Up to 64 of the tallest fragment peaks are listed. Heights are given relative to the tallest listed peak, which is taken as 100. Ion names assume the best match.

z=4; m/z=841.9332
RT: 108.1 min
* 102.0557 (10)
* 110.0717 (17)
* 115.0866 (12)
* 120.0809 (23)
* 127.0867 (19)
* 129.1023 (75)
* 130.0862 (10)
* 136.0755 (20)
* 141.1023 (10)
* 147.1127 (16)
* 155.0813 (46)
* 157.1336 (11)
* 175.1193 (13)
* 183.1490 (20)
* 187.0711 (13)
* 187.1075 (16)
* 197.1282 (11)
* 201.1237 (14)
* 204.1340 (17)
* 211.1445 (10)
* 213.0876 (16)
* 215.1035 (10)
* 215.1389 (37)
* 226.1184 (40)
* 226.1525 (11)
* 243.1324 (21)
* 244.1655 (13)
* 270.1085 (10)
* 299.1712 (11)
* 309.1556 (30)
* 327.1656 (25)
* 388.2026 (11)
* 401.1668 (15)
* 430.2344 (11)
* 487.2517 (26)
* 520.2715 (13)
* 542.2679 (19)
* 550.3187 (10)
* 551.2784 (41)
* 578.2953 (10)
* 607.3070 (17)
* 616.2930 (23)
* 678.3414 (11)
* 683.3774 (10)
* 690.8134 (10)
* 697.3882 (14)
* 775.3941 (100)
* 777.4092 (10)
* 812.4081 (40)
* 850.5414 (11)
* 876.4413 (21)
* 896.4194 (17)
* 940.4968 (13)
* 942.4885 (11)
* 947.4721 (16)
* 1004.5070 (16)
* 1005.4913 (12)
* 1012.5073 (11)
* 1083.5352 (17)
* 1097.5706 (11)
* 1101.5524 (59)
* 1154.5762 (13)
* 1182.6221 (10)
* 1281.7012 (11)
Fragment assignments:
- 147.11: y1 +K
- 520.27: y6
- 607.31: y7 +S
- 678.34: y8 +A
- 775.39: y9 +P
- 388.20: y9^2+
- 876.44: y10 +T
- 947.47: y11 +A
- 1004.51: y12 +G
- 1101.55: y13 +P
- 551.28: y13^2+
- 550.32: b4
- 697.39: b5 +F
- 812.41: b6 +D
- 940.50: b7 +K
- 1182.62: b9 +EL
- 1281.70: b10 +V
- 129.10: y1-H2O
- 130.09: y1-NH3
- 1083.54: y13-H2O
- 542.27: y13-H2O^2+
- 1154.58: y14-H2O
- 578.30: y14-NH3^2+
- 127.09: internal PG-CO
- 155.08: internal PG
- 183.15: internal PL-CO
- 201.12: internal LS
- 211.14: internal PL
- 215.14: internal EL-CO
- 226.12: internal APG
- 243.13: internal EL
- 327.17: internal PGAT
- 102.06: imm. E
- 120.08: imm. F
Sequence: RFVFFDKELVKEPLSNDGAAPGATPASGSAASK [0.90]
Molecular formula: C150H234N40O48
Precursor error: -1.8 ppm
Explained intensity: 66%
Bond coverage: 15 of 32
Source protein: Vacuolar protein sorting-associated protein 11 homolog (VPS11, Q9H270)
Position in protein: 9-41
Order taken from the database: R1-F4, E8-L9, K11-A20, G28-S32

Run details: Sample origin: Homo sapiens. Recorded for this sample: material: peripheral blood mononuclear cells; treatment: inflammatory stimulation; extract: nuclear proteins; method: Q Exactive LC-MS/MS. The peptides result from digestion with trypsin. These are HCD spectra.